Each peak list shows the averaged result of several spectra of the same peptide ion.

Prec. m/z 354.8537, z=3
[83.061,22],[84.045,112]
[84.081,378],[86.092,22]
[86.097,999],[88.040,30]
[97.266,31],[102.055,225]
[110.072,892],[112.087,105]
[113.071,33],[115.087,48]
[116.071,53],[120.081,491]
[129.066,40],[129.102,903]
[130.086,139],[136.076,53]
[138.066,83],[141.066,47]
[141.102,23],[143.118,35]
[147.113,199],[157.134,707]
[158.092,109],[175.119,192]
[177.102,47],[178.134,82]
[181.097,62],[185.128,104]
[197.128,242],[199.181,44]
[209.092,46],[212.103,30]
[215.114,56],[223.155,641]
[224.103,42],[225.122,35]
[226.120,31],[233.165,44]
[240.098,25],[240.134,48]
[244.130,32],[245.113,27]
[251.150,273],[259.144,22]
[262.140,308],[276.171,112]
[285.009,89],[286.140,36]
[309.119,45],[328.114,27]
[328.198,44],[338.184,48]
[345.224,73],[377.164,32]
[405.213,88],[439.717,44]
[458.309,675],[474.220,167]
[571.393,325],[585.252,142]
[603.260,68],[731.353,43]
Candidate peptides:
  ALFKEPN(+0.98)DK 99%
Modifications: deamidation on N7; Molecular formula: C48H75N11O16; Share of listed intensity explained: 51%; Source protein: Glutamate/aspartate import solute-binding protein (gltI, P37902); Organism: Escherichia coli
Fragment ions: y1 = 147.11, y2 = 262.14, y3 = 377.16, y4 = 474.22, y5 = 603.26, y6 = 731.35, y7(2+) = 439.72, b2 = 185.13, y1-H2O = 129.10, y1-NH3 = 130.09, y2-H2O = 244.13, y2-NH3 = 245.11, y5-H2O = 585.25, a2 = 157.13, internal PN(+0.98)D = 328.11, internal FKE = 405.21, imm. E-H2O = 84.05, imm. K-NH3 = 84.08, imm. L/I = 86.10, imm. D = 88.04, imm. E = 102.06, imm. F = 120.08

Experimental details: The sample comes from Escherichia coli. Fragmentation = HCD.